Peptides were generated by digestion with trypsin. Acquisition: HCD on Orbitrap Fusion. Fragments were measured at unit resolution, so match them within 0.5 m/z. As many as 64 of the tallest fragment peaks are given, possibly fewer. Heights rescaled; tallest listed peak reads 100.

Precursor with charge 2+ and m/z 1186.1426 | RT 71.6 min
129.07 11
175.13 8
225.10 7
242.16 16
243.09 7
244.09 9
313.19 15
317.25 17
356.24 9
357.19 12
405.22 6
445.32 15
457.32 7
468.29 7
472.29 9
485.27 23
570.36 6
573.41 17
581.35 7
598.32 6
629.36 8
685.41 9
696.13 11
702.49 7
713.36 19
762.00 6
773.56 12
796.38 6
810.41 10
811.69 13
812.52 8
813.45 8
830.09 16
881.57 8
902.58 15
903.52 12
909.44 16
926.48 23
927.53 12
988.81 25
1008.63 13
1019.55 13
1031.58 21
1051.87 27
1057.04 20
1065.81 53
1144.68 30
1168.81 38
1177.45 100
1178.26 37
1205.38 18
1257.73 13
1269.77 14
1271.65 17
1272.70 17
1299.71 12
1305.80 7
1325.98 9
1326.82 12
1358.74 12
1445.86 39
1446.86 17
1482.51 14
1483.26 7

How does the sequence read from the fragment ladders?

Precursor record: m/z 1186.1426 | charge 2+ | neutral mass 2370.271 Da.

y ions, from the C-terminus, starting at water plus a proton (19.018):
y? 317.25: +298.23 = a gap, not read here
y? 445.32: +128.07 = K/Q
y? 573.41: +128.09 = K/Q
y? 702.49: +129.08 = E
y? 773.56: +71.07 = A
y? 902.58: +129.02 = E
y? 1031.58: +129.00 = E
y? 1144.68: +113.10 = L/I
y? 1257.73: +113.05 = L/I
y? 1358.74: +101.01 = T
y? 1445.86: +87.12 = S
From the last y ion to the intact peptide (MH+): 925.42 = a gap, not read here

b series from the N-terminal end, starting value H+ (1.007):
b2 242.16: +241.15 = perhaps K/Q + L/I (order unknown)
b3 356.24: +114.08 = N
b4 485.27: +129.03 = E
b5 598.32: +113.05 = L/I
b6 713.36: +115.04 = D
b8 926.48: +213.12 = perhaps G + R, or N + V (order unknown)

That gives [241.15 Da]NELD[213.12 Da]STLLEEAE(K/Q)(K/Q)[298.23 Da]; these steps do not settle the rest. Each L may be isoleucine.

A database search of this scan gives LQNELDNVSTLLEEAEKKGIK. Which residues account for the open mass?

LQ weighs 241.143, for the gap of 241.15.
NV weighs 213.111, for the gap of 213.12.
GIK weighs 298.200, for the gap of 298.23.
Whole peptide: calculated 2370.264 Da, measured 2370.271.

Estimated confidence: very high
Labelled peaks:
y3	317.25
y4	445.32
y5	573.41
y6	702.49
y7	773.56
y8	902.58
y9	1031.58
y10	1144.68
y11	1257.73
y11++	629.36
y12	1358.74
y13	1445.86
y15++	830.09
y18++	1008.63
y19++	1065.81
b2	242.16
b3	356.24
b4	485.27
b5	598.32
b6	713.36
b8	926.48
y1-H2O	129.07
b2-NH3	225.10
b4-NH3	468.29
b5-NH3	581.35
b7-NH3	810.41
b8-NH3	909.44
a4	457.32
a5	570.36
a6 or y6-NH3	685.41
p-H2O++	1177.45
b8 isotope	927.53
y13 isotope	1446.86